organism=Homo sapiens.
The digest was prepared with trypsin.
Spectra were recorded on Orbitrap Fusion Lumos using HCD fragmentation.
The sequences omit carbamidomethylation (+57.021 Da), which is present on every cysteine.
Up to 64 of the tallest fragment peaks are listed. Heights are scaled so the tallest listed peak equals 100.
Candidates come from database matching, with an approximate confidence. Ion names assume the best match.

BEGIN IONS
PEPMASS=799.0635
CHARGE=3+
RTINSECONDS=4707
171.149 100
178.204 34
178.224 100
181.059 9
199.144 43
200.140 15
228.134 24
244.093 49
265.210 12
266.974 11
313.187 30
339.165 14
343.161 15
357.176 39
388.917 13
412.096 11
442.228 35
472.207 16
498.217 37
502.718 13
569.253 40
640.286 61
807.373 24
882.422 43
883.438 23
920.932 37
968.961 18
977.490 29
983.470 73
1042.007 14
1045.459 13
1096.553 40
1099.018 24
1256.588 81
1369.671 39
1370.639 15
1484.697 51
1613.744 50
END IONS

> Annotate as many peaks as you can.
498.22 [y3], 569.25 [y4], 640.29 [y5], 882.42 [y6], 983.47 [y7], 1096.55 [y8], 1256.59 [y9], 1369.67 [y10], 1484.70 [y11], 1613.74 [y12], 807.37 [y12^2], 920.93 [y14^2], 977.49 [y15^2], 1042.01 [y16^2], 1099.02 [y17^2], 199.14 [b2], 313.19 [b3], 442.23 [b4], 968.96 [y15-NH3^2], 171.15 [a2], 200.14 [internal IN-CO], 228.13 [internal IN], 244.09 [internal NE], 339.17 [internal NEI-H2O], 343.16 [internal VNE], 357.18 [internal NEI]

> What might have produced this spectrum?
VVNEINIEDLCLTK(gg)AAYCR (secure, 99%)

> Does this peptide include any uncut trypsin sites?
It has none.

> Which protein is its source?
CDGSH iron-sulfur domain-containing protein 2 (CISD2, Q8N5K1), residues 82 to 100.

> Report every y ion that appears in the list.
y3, y4, y5, y6, y7, y8, y9, y10, y11, y12, y14, y15, y16 and y17.

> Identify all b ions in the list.
b2, b3 and b4.